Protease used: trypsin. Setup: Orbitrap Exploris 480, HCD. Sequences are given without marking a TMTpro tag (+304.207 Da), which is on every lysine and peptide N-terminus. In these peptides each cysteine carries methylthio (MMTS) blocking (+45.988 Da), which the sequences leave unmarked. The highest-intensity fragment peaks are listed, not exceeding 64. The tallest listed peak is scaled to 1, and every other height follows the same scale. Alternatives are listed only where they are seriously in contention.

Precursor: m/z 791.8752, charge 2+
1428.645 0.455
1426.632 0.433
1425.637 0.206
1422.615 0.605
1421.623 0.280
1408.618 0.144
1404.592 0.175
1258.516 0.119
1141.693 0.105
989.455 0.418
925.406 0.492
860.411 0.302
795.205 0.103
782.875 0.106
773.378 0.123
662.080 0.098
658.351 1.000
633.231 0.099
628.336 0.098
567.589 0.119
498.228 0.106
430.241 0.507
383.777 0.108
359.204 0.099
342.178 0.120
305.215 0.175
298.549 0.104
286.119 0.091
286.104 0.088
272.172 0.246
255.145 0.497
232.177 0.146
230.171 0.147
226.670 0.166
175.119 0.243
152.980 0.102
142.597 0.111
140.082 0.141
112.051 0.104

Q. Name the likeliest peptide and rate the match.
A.
1) SSDESDVEASPR - 99%

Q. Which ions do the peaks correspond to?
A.
  175.119 y1
  272.172 y2
  359.204 y3
  430.241 y4
  658.351 y6
  773.378 y7
  860.411 y8
  989.455 y9
  925.406 b6
  255.145 y2-NH3
  342.178 y3-NH3
  782.875 precursor-H2O++
  305.215 tag ion

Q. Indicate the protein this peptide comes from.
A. Inner nuclear membrane protein Man1 (LEMD3, Q9Y2U8), residues 140 to 151.

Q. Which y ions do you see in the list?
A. y1, y2, y3, y4, y6, y7, y8 and y9.

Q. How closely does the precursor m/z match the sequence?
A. We calculate m/z 791.8794, so the error is -5.3 ppm.